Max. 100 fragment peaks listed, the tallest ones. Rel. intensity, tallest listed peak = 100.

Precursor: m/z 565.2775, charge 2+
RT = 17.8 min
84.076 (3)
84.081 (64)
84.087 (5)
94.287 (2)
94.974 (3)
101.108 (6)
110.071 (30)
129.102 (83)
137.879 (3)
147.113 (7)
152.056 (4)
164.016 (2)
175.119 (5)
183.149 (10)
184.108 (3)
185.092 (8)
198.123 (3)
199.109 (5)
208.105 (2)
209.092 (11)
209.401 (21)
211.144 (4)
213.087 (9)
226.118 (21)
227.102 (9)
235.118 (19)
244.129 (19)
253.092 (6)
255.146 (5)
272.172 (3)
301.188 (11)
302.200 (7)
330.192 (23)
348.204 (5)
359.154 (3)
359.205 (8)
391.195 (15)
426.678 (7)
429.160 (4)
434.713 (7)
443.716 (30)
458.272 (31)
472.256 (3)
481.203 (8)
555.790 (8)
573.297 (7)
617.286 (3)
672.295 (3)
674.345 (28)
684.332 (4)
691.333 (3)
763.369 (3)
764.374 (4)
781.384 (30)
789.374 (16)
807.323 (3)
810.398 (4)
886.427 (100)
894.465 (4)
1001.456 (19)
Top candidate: KDPDTDVSPR (confidence 0.99)
PTMs: none
Theoretical neutral mass: 1128.5411 Da
Precursor error: -0.6 ppm
Share of listed intensity explained: 51%
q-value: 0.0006
Termini: one end was not made by the enzyme
Residues whose order the peaks leave open: none
Fragment ions:
* 886.427 = y8
* 84.081 = imm(K-NH3)
* 458.272 = y4
* 443.716 = y8^2
* 674.345 = y6
* 226.118 = b2-H2O
* 244.129 = b2
* 1001.456 = y9
* 789.374 = y7
* 213.087 = internal DP
* 227.102 = b2-NH3
* 359.205 = y3
* 185.092 = internal SP
* 434.713 = y8-H2O^2
* 573.297 = y5
* 101.108 = a1
* 175.119 = y1
* 255.146 = y2-NH3
* 429.160 = internal DPDT
* 272.172 = y2

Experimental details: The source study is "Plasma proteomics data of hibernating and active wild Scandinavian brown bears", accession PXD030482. Source species: Ursus arctos arctos. Recorded for this sample: material: blood plasma (EDTA); extract: 50K MWCO filter permeate. Proteolytic enzyme: trypsin. The measurements used Q Exactive HF as the mass spectrometer and HCD for fragmentation.